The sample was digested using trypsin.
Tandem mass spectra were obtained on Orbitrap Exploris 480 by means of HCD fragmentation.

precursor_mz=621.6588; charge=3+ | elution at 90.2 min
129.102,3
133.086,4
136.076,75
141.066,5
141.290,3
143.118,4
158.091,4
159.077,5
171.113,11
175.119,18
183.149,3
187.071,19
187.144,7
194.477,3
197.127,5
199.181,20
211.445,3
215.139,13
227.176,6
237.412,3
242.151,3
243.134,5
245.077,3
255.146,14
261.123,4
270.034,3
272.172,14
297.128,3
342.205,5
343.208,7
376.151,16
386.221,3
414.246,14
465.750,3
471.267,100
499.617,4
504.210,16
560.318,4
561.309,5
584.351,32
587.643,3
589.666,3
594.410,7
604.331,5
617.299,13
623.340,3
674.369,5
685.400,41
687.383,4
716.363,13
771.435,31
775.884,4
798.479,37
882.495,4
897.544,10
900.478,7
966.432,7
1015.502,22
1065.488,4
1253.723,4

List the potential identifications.
GEYPYDQLVLTLGAAPR
ID confidence: almost certain

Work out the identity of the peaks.
y1	175.119
y2	272.172
y3	343.208
y4	414.246
y5	471.267
y6	584.351
y7	685.400
y8	798.479
y9	897.544
y12	1253.723
b2	187.071
b9	1065.488
y1-NH3	158.091
y2-NH3	255.146
a2	159.077
internal-LG-CO	143.118
internal-LG	171.113
internal-LT-CO	187.144
internal-LT-H2O	197.127
internal-LT	215.139
internal-QL	242.151
internal-YP	261.123
internal-PYD	376.151
internal-PYDQ	504.210
internal-PYDQLV	716.363
immonium Y	136.076

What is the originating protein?
FAD-dependent pyridine nucleotide-disulfide oxidoreductase (Pden_2324, A1B4H1), residues 94 to 110.

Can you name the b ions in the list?
b2 and b9.

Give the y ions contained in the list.
y1, y2, y3, y4, y5, y6, y7, y8, y9 and y12.